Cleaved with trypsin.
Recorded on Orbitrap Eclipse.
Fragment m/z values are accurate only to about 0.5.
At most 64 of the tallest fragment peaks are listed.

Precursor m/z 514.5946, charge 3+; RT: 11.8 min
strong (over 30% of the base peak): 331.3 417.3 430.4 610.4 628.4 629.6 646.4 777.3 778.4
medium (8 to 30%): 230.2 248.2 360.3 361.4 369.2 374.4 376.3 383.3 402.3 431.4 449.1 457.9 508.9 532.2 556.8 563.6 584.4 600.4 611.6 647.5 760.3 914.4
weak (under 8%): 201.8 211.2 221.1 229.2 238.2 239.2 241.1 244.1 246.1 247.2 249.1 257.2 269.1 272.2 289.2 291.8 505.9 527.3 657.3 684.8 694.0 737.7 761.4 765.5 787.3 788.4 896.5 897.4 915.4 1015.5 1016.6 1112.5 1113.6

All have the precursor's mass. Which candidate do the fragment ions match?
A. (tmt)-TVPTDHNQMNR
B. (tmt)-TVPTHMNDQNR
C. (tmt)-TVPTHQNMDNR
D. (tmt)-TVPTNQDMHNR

Select B ((tmt)-TVPTHMNDQNR). Matched b and y ions per candidate: 11 for A, 21 for B, 14 for C and 11 for D.

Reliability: very strong
Fragment matches:
mz,ion
272.2,y2-NH3
289.2,y2
331.3,b1
374.4,b5-H2O²⁺
383.3,b5²⁺
402.3,a2
417.3,y3
430.4,b2
431.4,b2 isotope
457.9,y7²⁺
505.9,b7²⁺
527.3,b3
532.2,y4
556.8,y9²⁺
563.6,b8²⁺
600.4,a4
610.4,b4-H2O
628.4,b4
629.6,b4 isotope
646.4,y5
647.5,y5 isotope
765.5,b5
777.3,y6
778.4,y6 isotope
897.4,y7-NH3
914.4,y7
915.4,y7 isotope
1015.5,y8
1016.6,y8 isotope
1112.5,y9
1113.6,y9 isotope